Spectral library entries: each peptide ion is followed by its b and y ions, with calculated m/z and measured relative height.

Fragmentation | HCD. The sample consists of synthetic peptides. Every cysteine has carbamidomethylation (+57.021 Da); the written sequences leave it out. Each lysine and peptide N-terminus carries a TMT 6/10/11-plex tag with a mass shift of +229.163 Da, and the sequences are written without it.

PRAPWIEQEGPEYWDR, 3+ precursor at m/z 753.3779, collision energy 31
175.119 990 <y1>
242.166 110 <b2²⁺>
277.684 70 <b3²⁺>
290.146 100 <y2>
326.211 50 <b4²⁺>
419.250 430 <b5²⁺>
433.196 180 <y6²⁺>
461.706 50 <y7²⁺>
475.792 490 <b6²⁺>
476.225 140 <y3>
540.314 1000 <b7²⁺>
604.343 800 <b8²⁺>
639.289 530 <y4>
668.864 920 <b9²⁺>
697.375 470 <b10²⁺>
745.901 50 <b11²⁺>
768.331 130 <y5>
810.423 290 <b12²⁺>
837.493 300 <b5>
865.384 360 <y6>
891.954 200 <b13²⁺>
922.405 890 <y7>
950.577 260 <b6>
1079.620 200 <b7>
1179.506 280 <y9>
1308.549 170 <y10>

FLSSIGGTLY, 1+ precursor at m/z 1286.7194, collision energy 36
295.165 20 <y2>
377.239 1000 <b1>
490.323 660 <b2>
577.355 810 <b3>
664.387 970 <b4>
777.471 200 <b5>
834.492 240 <b6>
891.514 230 <b7>
992.561 140 <b8>
1105.646 30 <b9>

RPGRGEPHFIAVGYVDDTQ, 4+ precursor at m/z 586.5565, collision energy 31
147.076 850 <y1>
248.124 300 <y2>
348.727 10 <b4²⁺>
363.151 20 <y3>
372.879 120 <b8³⁺>
377.238 20 <b5²⁺>
386.271 20 <b1>
421.902 290 <b9³⁺>
441.759 180 <b6²⁺>
459.596 350 <b10³⁺>
478.178 20 <y4>
483.276 570 <b11³⁺>
516.298 240 <b12³⁺>
535.305 1000 <b13³⁺>
558.815 210 <b8²⁺>
589.660 510 <b14³⁺>
622.683 110 <b15³⁺>
632.349 130 <b9²⁺>
661.025 540 <b16³⁺>
688.891 140 <b10²⁺>
696.447 20 <b4>
699.367 820 <b17³⁺>
724.410 310 <b11²⁺>
733.050 80 <b18³⁺>
773.944 170 <b12²⁺>
802.455 810 <b13²⁺>
883.986 610 <b14²⁺>
933.520 110 <b15²⁺>
991.034 60 <b16²⁺>
1048.547 90 <b17²⁺>

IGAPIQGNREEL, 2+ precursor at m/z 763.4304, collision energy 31
132.102 30 <y1>
261.145 10 <y2>
343.254 780 <b1>
390.187 10 <y3>
400.276 360 <b2>
471.313 1000 <b3>
528.278 20 <y9²⁺>
546.288 40 <y4>
568.366 50 <b4>
568.841 250 <b9²⁺>
633.362 130 <b10²⁺>
660.331 20 <y5>
681.450 270 <b5>
697.883 390 <b11²⁺>
717.353 90 <y6>
809.508 190 <b6>
845.411 50 <y7>
866.530 40 <b7>
958.495 20 <y8>
980.573 30 <b8>
1055.548 320 <y9>
1126.585 60 <y10>
1183.607 340 <y11>